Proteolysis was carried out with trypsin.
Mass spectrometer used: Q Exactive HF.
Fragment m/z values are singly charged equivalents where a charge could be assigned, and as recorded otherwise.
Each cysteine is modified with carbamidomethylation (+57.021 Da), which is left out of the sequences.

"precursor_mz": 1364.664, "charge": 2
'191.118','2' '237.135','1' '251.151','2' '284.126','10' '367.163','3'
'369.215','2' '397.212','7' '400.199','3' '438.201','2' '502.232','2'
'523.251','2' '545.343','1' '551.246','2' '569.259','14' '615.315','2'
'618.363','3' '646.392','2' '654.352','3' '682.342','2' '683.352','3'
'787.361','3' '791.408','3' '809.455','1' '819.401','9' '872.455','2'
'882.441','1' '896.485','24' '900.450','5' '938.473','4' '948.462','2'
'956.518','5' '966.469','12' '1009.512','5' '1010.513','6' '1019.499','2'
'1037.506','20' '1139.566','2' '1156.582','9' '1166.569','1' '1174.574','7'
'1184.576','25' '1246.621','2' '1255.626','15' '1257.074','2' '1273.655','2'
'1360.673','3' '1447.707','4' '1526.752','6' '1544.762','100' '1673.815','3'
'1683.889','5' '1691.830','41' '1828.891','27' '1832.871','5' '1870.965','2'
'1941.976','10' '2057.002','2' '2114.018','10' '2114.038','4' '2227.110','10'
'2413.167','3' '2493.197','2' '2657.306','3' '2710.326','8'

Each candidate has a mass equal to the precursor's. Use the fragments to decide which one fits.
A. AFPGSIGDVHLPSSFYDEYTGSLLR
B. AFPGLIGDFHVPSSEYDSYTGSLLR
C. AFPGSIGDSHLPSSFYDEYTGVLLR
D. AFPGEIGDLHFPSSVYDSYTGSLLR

AFPGEIGDLHFPSSVYDSYTGSLLR, listed as D.

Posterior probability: 99%
Assigned peaks: 545.34 y5+, 646.39 y6+, 809.46 y7+, 896.49 y8+, 1174.57 y10+, 1273.66 y11+, 1360.67 y12+, 1447.71 y13+, 1544.76 y14+, 1691.83 y15+, 1828.89 y16+, 1941.98 y17+, 2057.00 y18+, 2114.02 y19+, 2227.11 y20+, 2413.17 y22+, 1255.63 y23++, 2657.31 y24+, 502.23 b5+, 615.32 b6+, 787.36 b8+, 900.45 b9+, 1037.51 b10+, 1184.58 b11+, 1832.87 b17+, 1526.75 y14-H2O+, 1673.82 y15-H2O+, 2493.20 y23-NH3+, 1246.62 y23-H2O++, 882.44 b9-H2O+, 1019.50 b10-H2O+, 1166.57 b11-H2O+, 191.12 a2+, 872.46 a9+, 1009.51 a10+, 1156.58 a11+, 251.15 internal-LH, 284.13 internal-PGE, 397.21 internal-PGEI, 569.26 internal-PGEIGD